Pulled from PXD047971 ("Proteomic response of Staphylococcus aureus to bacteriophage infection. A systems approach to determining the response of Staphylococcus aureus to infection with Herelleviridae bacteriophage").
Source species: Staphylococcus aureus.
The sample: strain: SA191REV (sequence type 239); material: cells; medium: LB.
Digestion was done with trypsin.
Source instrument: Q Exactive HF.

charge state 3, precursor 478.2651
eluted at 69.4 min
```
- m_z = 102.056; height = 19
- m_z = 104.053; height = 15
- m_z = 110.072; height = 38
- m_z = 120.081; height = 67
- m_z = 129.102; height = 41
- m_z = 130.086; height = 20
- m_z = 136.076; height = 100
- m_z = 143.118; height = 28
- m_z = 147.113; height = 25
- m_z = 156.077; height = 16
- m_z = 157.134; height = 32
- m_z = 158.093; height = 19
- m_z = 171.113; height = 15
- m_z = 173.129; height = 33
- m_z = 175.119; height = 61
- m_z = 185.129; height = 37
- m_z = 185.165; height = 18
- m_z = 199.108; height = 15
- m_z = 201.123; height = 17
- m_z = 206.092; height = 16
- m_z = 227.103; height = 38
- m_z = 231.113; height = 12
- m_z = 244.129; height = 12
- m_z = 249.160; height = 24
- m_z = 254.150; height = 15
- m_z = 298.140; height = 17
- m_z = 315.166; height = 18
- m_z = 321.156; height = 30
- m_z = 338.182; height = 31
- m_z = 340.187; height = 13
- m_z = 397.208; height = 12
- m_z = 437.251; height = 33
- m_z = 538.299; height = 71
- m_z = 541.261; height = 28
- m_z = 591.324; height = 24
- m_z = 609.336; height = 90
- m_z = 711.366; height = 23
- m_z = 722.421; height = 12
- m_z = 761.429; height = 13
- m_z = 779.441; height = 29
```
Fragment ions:
mz,ion
175.119,y1 +R
338.182,y2 +Y
437.251,y3 +V
538.299,y4 +T
609.336,y5 +A
722.421,y6 +L
779.441,y7 +G
244.129,b2 +DK
315.166,b3 +A
541.261,b5 +PE
711.366,b7 +IG
158.093,y1-NH3
321.156,y2-NH3
591.324,y5-H2O
761.429,y7-H2O
227.103,b2-NH3
298.140,b3-NH3
143.118,IG-CO internal
157.134,LA-CO internal
171.113,IG internal
173.129,TV-CO internal
185.129,LA internal
201.123,TV internal
340.187,PEI internal
397.208,PEIG internal
102.056,imm E
136.076,imm Y
First choice: DKAPEIGLATVYR
ID confidence: 99%
Next best: none found
Chemical formula: C64H105N17O20
Monoisotopic mass: 1431.7722 Da
Precursor error: +0.9 ppm
Intensity explained: 73%
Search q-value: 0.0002
Precursor neutral mass: 1431.773 Da
Order not shown by the fragments: D1-K2, P4-E5